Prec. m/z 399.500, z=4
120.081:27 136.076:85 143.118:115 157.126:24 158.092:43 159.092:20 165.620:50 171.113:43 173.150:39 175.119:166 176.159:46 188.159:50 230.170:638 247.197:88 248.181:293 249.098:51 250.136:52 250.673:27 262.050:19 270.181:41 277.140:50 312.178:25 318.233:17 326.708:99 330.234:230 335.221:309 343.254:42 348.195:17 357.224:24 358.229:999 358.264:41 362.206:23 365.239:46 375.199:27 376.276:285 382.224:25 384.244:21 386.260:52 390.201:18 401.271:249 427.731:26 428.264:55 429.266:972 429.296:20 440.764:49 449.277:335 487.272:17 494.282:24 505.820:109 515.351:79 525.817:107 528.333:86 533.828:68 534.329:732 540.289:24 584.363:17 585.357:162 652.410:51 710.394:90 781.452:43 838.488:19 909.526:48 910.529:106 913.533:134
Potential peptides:
- [TMT6plex]-QAVGLVEHRK[TMT6plex] 99%
Calculated monoisotopic mass: 1593.9721 Da; Backbone bonds with an ion: 7 of 9; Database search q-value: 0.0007; From protein: Unconventional prefoldin RPB5 interactor 1 (URI1, O94763); Species: Homo sapiens; Neutral mass: 1593.971 Da; Order taken from the database: V6-E7, H8-R9
Labelled peaks:
ion	m/z
y1	376.276
y3++	335.221
y5++	449.277
y6++	505.820
y7++	534.329
b1	358.229
b2	429.266
b3	528.333
b4	585.357
y1-H2O	358.264
y2-NH3	515.351
y3-NH3	652.410
y3-NH3++	326.708
y4-NH3	781.452
y5-NH3++	440.764
y7-NH3++	525.817
b7-NH3	909.526
a1	330.234
a2	401.271
internal-AV-CO	143.118
internal-AV	171.113
internal-VGL	270.181
intact tag	230.170

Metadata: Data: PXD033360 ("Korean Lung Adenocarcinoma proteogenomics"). The sample was taken from Homo sapiens. Sample details: material: lung tissue; clinical group: never-smoker lung adenocarcinoma without EGFR or ALK alteration; extract: tryptic peptides, high-pH reversed-phase fraction, global proteome; fraction: 4. enzyme=trypsin. Measured on Q Exactive (HCD).